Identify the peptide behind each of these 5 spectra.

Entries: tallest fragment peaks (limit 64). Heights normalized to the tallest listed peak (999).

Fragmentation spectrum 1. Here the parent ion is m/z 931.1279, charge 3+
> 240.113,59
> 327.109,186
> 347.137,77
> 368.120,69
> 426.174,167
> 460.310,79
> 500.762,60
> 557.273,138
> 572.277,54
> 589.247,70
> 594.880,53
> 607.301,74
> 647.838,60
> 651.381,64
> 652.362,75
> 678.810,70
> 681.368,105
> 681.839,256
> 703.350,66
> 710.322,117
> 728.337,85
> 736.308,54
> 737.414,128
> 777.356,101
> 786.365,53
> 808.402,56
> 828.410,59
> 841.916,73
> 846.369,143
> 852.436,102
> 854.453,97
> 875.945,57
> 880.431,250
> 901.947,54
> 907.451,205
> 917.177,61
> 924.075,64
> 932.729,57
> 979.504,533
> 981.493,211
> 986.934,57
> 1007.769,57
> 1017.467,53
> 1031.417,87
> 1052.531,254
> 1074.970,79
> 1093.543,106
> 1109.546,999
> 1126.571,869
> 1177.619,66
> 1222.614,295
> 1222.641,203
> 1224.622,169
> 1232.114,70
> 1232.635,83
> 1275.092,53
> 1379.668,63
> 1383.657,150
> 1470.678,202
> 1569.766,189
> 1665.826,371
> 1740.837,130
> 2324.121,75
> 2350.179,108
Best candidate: DNVPFHGLVFPC[Carbamidomethyl]SVLGAEDNYTLVK - secure, 99%
PTMs: carbamidomethylation on C12; Source protein: Methionine--tRNA ligase, cytoplasmic (Mars1, Q68FL6); Location: 557-581; Order not shown by the fragments: D1-V3, P4-H6, G7-L8, P11-C12, N20-Y21, T22-K25
Annotated peaks: 1109.546 = y10, 1126.571 = b10, 979.504 = b9, 1665.826 = y15, 1052.531 = y9, 880.431 = b8, 981.493 = y8, 1222.641 = y11, 1470.678 = b13, 1569.766 = b14, 1383.657 = b12, 557.273 = int(PC[Carbamidomethyl]SVL), 737.414 = y6, 710.322 = b6, 852.436 = y7, 460.310 = y4, 347.137 = int(C[Carbamidomethyl]SV), 841.916 = b15^2, 1232.114 = y22^2

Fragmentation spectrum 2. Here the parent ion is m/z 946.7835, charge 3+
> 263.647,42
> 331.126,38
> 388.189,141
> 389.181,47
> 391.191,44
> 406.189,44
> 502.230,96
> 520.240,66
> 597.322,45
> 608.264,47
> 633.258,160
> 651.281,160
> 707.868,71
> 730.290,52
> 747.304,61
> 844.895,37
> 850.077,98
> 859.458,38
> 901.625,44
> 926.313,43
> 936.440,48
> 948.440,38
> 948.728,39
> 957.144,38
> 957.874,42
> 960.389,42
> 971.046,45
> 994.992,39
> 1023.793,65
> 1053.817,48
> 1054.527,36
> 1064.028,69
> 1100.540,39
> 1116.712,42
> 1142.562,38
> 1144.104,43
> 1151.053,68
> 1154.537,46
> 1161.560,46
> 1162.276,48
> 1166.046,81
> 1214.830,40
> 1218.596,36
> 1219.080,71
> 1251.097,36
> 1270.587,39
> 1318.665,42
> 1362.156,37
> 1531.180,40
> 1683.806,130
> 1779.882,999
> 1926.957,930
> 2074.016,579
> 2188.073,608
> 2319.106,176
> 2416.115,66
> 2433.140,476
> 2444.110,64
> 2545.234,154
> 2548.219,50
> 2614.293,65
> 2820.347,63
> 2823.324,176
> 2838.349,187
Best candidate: EYLNMNFFPVGTIVEYEC[Carbamidomethyl]RPGFR - probable, 90%
PTMs: carbamidomethylation on C18; Source protein: Complement decay-accelerating factor, GPI-anchored (Cd55, Q61475); Location: 112-134; Order not shown by the fragments: E1-L3, P9-R23
Annotated peaks: 1779.882 = y15, 1926.957 = y16, 2188.073 = y18, 2074.016 = y17, 2433.140 = y20, 2838.349 = parent, 2319.106 = y19, 651.281 = b5, 388.189 = b3-H2O, 502.230 = b4-H2O, 1151.053 = y19-H2O^2, 520.240 = b4, 2416.115 = y20-NH3, 747.304 = b6-H2O

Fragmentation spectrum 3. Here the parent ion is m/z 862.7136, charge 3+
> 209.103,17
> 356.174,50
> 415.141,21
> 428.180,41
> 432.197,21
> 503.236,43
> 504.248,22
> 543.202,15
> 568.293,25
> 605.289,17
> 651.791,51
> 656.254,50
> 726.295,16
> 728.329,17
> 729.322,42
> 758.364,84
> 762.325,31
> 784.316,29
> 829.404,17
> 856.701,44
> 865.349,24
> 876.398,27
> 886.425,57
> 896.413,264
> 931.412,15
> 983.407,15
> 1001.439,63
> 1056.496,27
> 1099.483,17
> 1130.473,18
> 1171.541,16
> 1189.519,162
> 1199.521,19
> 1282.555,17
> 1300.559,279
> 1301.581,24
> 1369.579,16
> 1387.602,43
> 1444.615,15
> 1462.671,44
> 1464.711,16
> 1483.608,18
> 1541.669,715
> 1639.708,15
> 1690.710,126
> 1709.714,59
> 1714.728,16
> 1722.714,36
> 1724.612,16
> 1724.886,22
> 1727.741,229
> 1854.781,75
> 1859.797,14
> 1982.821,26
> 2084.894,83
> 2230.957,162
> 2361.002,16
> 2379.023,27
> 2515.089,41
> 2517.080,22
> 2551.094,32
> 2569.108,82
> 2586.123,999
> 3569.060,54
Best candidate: AHFFTQGSAHSDTTSDPAC[Carbamidomethyl]HAANR - secure, 99%
PTMs: carbamidomethylation on C19; Source protein: Arylsulfatase A (Arsa, P50428); Location: 395-418; Order not shown by the fragments: G7-S8, H10-S11, T14-D16, P17-A18, H20-R24
Annotated peaks: 2586.123 = parent, 1300.559 = y12, 896.413 = y8, 2230.957 = y21, 1189.519 = y22^2, 1690.710 = b16, 1854.781 = y18, 356.174 = b3, 856.701 = parent-H2O^3, 1387.602 = b13, 503.236 = b4, 2515.089 = y23, 876.398 = b8, 1982.821 = y19, 568.293 = y5, 1199.521 = y11, 1282.555 = y12-H2O, 728.329 = y6, 209.103 = b2, 1171.541 = b11, 2361.002 = y22-NH3, 1369.579 = b13-H2O, 1639.708 = y15, 983.407 = y19-NH3^2

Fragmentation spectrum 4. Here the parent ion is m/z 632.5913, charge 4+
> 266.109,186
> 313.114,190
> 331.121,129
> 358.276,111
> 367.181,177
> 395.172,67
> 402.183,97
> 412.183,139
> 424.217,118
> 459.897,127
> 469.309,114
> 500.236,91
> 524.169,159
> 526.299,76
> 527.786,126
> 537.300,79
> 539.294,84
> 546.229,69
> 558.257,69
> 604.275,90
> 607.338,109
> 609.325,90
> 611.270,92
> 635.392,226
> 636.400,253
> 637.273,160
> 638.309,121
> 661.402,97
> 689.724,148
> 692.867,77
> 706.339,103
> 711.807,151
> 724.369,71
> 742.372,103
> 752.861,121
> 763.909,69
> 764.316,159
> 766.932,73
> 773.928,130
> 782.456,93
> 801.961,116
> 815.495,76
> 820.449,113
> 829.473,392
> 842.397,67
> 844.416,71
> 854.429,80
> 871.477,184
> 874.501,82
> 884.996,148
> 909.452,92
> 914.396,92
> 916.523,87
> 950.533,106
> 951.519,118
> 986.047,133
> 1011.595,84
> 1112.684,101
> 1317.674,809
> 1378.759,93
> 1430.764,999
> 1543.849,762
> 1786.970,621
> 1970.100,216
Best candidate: ESNVQALEILLTYHGSHLLPHR - probable, 90%
PTMs: none; Source protein: Neuroblastoma amplified sequence (Nbas, E9Q411); Location: 734-755; Order not shown by the fragments: E1-N3, V4-Q5, A6-L7, E8-I9, T12-H14, G15-H17, L18-R22
Annotated peaks: 1430.764 = y12, 1317.674 = y11, 1543.849 = y13, 635.392 = y5, 1970.100 = y17, 313.114 = b3-H2O, 412.183 = b4-H2O, 331.121 = b3, 820.449 = y14-NH3^2, 742.372 = b7, 611.270 = b6-H2O, 916.523 = y8, 724.369 = b7-H2O, 558.257 = b5, 763.909 = y13-NH3^2

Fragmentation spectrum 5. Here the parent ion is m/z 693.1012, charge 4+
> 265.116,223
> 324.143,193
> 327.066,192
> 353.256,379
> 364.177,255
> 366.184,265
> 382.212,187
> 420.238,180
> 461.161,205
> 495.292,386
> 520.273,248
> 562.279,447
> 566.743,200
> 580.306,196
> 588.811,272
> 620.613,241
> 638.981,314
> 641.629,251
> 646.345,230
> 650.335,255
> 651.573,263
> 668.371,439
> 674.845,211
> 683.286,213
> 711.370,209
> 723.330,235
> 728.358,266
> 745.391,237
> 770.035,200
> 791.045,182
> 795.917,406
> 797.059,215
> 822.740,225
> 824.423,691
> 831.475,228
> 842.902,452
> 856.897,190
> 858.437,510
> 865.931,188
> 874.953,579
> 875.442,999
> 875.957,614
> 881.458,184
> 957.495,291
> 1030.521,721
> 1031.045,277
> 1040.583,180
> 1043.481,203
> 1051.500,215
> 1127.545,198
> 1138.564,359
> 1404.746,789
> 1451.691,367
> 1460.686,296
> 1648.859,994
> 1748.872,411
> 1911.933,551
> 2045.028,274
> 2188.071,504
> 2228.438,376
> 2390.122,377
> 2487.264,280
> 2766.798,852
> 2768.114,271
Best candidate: GPLINSEFYTGWLDHWGKPHSTVK - probable, 90%
PTMs: none; Order not shown by the fragments: G1-I4, L13-D14, H15-K18, P19-K24
Annotated peaks: 1404.746 = y12, 824.423 = y14^2, 874.953 = y15^2, 1911.933 = y16, 858.437 = b8, 2188.071 = y18, 668.371 = y6, 1748.872 = y15, 795.917 = y13^2, 495.292 = b5, 588.811 = y10^2, 797.059 = y20^3, 1051.500 = b18^2, 711.370 = b7, 580.306 = y10-NH3^2, 856.897 = b15-H2O^2, 865.931 = y15-H2O^2, 420.238 = int(GKPH)

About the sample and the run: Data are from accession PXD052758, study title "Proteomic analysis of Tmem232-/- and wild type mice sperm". The sample derives from Mus musculus. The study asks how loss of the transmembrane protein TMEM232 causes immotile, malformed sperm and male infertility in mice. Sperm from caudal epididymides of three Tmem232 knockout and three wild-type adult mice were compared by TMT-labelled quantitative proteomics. Proteins were cut into peptides with trypsin. Note that the instrument was timsTOF Pro. Where isotope peaks gave a fragment's charge, it was converted to its singly charged m/z.